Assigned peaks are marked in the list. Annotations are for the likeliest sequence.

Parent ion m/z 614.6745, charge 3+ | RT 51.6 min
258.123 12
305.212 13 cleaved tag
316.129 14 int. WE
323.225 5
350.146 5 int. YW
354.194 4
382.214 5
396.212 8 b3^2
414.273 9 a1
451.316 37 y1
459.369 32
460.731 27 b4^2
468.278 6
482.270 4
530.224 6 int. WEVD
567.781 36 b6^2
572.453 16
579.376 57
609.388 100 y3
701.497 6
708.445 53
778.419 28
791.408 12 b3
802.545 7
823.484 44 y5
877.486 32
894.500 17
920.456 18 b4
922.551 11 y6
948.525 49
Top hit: (tmtpro)-HYWEVDVTGK(tmtpro), probability 99%
Modified residues: a TMTpro tag on the N-terminus and a TMTpro tag on K10; Formula: C73[13C]14H130N16[15N]4O23; Theoretical neutral mass: 1840.9969 Da; Mass error: +2.6 ppm; Bond coverage: 6 of 9; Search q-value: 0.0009; Taxon: Homo sapiens

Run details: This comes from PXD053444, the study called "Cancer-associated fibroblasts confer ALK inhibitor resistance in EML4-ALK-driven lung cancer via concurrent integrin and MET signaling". Species of origin: Homo sapiens. Sample details: run type: fraction series; extract: whole proteome (no phospho-enrichment); tmt channels: vehicle (DMSO) or ALK inhibitor (AL1), monoculture or coculture with fibroblasts, 4 replicates each; fraction: 15. Digested with trypsin. Which instrument? Q Exactive.